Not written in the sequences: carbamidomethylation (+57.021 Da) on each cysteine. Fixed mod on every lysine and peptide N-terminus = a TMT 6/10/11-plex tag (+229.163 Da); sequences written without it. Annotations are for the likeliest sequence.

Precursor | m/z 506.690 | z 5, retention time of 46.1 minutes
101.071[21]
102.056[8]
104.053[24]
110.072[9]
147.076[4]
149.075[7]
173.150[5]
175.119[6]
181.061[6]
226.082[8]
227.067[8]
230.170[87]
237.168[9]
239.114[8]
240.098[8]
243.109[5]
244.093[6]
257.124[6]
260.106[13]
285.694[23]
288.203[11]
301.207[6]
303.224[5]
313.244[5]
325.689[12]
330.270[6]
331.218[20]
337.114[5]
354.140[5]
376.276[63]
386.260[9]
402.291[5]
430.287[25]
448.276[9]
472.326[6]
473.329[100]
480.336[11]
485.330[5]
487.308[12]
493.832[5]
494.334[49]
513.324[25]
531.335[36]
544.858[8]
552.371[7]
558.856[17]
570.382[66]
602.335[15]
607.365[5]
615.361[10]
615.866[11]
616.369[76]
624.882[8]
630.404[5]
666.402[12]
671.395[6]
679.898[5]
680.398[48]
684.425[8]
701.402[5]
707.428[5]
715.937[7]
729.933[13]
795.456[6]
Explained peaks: 376.276 [y1 +K], 473.329 [y2 +P], 237.168 [y2++], 570.382 [y3 +P], 285.694 [y3++], 684.425 [y4 +N], 331.218 [b1 +T], 430.287 [b2 +V], 531.335 [b3 +T], 630.404 [b4 +V], 494.334 [b5++ +K], 558.856 [b6++ +E], 616.369 [b7++ +D], 680.398 [b8++ +Q], 729.933 [b9++ +V], 795.456 [b10++ +M], 552.371 [y3-H2O], 513.324 [b3-H2O], 485.330 [b5-H2O++], 607.365 [b7-H2O++], 671.395 [b8-H2O++], 303.224 [a1], 402.291 [a2], 243.109 [internal-QN], 244.093 [internal-DQ], 257.124 [internal-QQ], 260.106 [internal-MQ], 487.308 [internal-KE], 602.335 [internal-KED], 701.402 [internal-VKED], 101.071 [Imm-Q], 102.056 [Imm-E], 104.053 [Imm-M], 230.170 [cleaved tag]
Possible identities:
1. TVTVKEDQVMQQNPPK, 90%
Mods: only the fixed ones; Molecular formula: C102[13C]12H192N25[15N]3O33S; Theoretical neutral mass: 2528.4241 Da; Matched intensity: 79%; Backbone bonds with an ion: 14 of 15; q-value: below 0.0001; Protein: Myosin-7 (Myh7, Q91Z83); Taxon: Mus musculus; Neutral mass: 2528.414 Da; Residues the ladder does not order: none

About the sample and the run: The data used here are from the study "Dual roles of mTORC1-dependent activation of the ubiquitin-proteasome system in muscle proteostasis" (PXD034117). Sample source (organism): Mus musculus. Sample details: material: skeletal muscle. Enzyme used for proteolysis: trypsin. Acquired on Q Exactive HF.